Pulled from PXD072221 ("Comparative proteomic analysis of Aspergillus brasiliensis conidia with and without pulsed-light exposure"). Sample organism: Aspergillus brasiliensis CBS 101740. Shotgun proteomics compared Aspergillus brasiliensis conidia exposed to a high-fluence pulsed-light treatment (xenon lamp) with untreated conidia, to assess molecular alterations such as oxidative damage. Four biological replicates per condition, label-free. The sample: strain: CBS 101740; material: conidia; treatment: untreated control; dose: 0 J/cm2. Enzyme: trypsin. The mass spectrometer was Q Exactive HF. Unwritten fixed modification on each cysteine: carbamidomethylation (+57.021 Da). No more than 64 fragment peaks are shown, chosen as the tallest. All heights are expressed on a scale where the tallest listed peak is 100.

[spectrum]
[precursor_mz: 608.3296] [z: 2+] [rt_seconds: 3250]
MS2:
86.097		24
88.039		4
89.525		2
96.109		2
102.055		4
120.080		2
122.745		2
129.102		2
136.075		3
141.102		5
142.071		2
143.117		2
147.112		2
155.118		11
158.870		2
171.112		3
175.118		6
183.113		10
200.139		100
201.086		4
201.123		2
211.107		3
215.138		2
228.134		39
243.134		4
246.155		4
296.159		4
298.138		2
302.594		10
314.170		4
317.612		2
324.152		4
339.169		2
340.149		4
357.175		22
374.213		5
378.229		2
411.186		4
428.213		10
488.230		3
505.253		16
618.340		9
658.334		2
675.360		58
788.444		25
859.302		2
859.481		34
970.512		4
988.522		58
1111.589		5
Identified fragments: 175.118: y1 | 246.155: y2 | 374.213: y3 | 505.253: y4 | 618.340: y5 | 675.360: y6 | 788.444: y7 | 859.481: y8 | 988.522: y9 | 228.134: b2 | 357.175: b3 | 428.213: b4 | 488.230: y4-NH3 | 658.334: y6-NH3 | 211.107: b2-NH3 | 339.169: b3-H2O | 340.149: b3-NH3 | 411.186: b4-NH3 | 200.139: a2 | 143.117: internal LG-CO | 171.112: internal LG | 201.086: internal EA | 215.138: internal IE-CO | 243.134: internal IE | 296.159: internal IEA-H2O | 314.170: internal IEA | 86.097: immonium L/I | 102.055: immonium E
First choice: NIEALGIMQAR [confident]
Formula: C51H90N16O16S | Calculated mass: 1214.6441 Da | Precursor mass error: +0.4 ppm | Matched intensity: 85% | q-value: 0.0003 | Source protein: linoleate 8R-lipoxygenase (ASPBRDRAFT_127895, A0A1L9UH05) | Location: 472-482 | Stretches of unproven order: N1-I2